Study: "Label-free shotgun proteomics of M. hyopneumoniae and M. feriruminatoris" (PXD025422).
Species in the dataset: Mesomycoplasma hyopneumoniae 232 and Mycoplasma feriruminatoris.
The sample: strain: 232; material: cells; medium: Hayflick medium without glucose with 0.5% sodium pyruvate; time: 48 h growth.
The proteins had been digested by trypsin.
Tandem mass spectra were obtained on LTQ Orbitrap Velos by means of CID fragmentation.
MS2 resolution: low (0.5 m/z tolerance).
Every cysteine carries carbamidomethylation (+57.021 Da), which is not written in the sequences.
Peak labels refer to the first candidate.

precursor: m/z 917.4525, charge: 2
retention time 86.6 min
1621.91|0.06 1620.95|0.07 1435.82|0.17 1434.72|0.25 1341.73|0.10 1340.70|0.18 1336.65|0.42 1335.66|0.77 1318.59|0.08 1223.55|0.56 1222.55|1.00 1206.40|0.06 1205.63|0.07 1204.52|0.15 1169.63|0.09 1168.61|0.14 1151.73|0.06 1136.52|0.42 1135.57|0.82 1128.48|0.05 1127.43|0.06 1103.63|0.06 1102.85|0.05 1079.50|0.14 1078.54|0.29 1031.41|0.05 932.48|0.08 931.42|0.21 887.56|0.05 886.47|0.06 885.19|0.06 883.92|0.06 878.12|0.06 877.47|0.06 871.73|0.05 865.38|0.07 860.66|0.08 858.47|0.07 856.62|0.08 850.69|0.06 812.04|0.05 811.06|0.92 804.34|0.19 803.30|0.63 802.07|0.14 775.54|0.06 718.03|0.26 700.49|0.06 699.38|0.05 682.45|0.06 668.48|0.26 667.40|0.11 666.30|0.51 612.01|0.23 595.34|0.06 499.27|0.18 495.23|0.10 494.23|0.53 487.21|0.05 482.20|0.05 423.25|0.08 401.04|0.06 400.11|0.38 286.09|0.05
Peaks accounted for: 423.25 y3 +FTR, 494.23 y4 +A, 666.30 y6 +GD, 803.30 y7 +H, 931.42 y8 +Q, 1078.54 y9 +F, 1135.57 y10 +G, 1222.55 y11 +S, 612.01 y11^2, 1335.66 y12 +L, 668.48 y12^2, 1434.72 y13 +V, 718.03 y13^2, 811.06 y14^2 +W, 860.66 y15^2 +V, 400.11 b3 +NVW, 499.27 b4 +V, 699.38 b6 +LS, 1031.41 b9 +GFQ, 1168.61 b10 +H, 1340.70 b12 +GD, 1204.52 y11-H2O, 1318.59 y12-NH3, 802.07 y14-H2O^2, 482.20 b4-NH3, 595.34 b5-NH3, 682.45 b6-NH3, 886.47 b8-NH3, 401.04 b3 13C, 495.23 y4 13C, 667.40 y6 13C, 804.34 y7 13C, 932.48 y8 13C, 1079.50 y9 13C, 1136.52 y10 13C, 1169.63 b10 13C, 1223.55 y11 13C, 1336.65 y12 13C, 1341.73 b12 13C, 1435.82 y13 13C
Candidate: NVWVLSGFQHGDAFTR
Conf.: 99%
Modified residues: none; Molecular formula: C84H120N24O23; Precursor mass error: -2.9 ppm; Matched intensity: 88%; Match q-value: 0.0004; Protein match: ABC transporter substrate-binding protein PnrA-like domain-containing protein (mhp623, Q5ZZT4); Stretches of unproven order: G11-D12, F14-R16